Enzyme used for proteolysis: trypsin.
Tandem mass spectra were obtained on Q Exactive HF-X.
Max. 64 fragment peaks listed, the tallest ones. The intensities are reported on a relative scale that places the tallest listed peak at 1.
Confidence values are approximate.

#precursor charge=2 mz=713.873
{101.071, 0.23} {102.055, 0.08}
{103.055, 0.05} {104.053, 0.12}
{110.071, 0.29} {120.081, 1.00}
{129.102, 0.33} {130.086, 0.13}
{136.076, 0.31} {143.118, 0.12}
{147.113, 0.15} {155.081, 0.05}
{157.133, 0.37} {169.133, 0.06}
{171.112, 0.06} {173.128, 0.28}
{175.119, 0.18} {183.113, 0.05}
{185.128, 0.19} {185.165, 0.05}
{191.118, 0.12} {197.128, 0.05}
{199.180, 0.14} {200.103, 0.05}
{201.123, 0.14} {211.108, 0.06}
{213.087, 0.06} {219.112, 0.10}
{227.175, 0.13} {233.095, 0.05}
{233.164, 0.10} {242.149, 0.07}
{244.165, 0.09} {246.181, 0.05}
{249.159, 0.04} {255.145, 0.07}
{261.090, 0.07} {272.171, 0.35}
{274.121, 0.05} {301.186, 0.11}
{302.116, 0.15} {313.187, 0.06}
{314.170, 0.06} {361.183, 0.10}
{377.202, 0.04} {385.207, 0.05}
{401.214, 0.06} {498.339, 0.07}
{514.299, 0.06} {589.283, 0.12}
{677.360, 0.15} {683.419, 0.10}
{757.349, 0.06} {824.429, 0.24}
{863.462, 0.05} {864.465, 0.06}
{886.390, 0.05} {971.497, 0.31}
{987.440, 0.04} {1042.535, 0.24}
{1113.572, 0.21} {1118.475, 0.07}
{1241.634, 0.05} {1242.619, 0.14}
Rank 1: AIQ[Deamidated]AAFFYLEPR
Conf.: 0.99
Modifications: deamidation on Q3
Monoisotopic mass: 1425.7293 Da
Observed mass: 1425.731 Da
Peak annotations:
* 102.06 = imm(E)
* 120.08 = imm(F)
* 136.08 = imm(Y)
* 157.13 = a2
* 175.12 = y1
* 185.13 = b2
* 191.12 = internal AF-CO
* 219.11 = internal AF
* 255.15 = y2-NH3
* 272.17 = y2
* 314.17 = b3
* 385.21 = b4
* 401.21 = y3
* 514.30 = y4
* 677.36 = y5
* 824.43 = y6
* 971.50 = y7
* 1042.54 = y8
* 1113.57 = y9
* 1242.62 = y10